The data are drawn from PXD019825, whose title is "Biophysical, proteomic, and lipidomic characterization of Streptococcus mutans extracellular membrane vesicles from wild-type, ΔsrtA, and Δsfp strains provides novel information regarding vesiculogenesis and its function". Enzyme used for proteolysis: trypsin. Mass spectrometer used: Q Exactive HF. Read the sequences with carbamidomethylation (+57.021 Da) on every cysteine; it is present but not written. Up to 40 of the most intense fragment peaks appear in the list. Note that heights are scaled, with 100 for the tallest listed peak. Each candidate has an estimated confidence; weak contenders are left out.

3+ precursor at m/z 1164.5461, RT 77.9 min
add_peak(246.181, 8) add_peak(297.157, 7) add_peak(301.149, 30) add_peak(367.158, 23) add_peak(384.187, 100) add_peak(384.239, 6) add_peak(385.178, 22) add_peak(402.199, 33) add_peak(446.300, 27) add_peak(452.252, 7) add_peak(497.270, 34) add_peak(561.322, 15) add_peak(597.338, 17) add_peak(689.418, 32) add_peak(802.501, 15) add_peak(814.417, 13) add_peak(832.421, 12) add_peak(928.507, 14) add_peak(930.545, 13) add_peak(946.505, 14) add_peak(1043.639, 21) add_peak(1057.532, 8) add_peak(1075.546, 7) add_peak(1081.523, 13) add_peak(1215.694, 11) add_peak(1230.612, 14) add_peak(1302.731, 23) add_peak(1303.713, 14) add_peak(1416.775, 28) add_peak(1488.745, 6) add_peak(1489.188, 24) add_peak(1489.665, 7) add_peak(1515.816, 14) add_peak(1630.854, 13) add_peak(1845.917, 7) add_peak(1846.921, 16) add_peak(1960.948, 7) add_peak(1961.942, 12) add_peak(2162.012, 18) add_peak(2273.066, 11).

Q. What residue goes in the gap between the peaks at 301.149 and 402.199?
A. A difference of 101.050 is observed; it matches threonine (T), residue mass 101.048.

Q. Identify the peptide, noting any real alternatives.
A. {"SNVTISAEDDGIQAEDN(+0.98)TDVNSGDIQIKDSIVK": 0.90}

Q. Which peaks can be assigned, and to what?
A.
246.181 y2
301.149 b3
384.187 b4-H2O
385.178 b4-NH3
402.199 b4
446.300 y4
497.270 b5-H2O
561.322 y5
689.418 y6
802.501 y7
930.545 y8
1043.639 y9
1081.523 y20²⁺
1215.694 y11
1230.612 y23²⁺
1302.731 y12
1416.775 y13
1489.188 y28²⁺
1515.816 y14
1630.854 y15
1846.921 y17
1961.942 y18
2162.012 y20
2273.066 y21-NH3

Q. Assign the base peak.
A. What appears at m/z 384.187 is b4-H2O, namely the first 4 residues (SNVT), charge 1+ after loss of water.

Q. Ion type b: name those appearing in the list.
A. b3 and b4.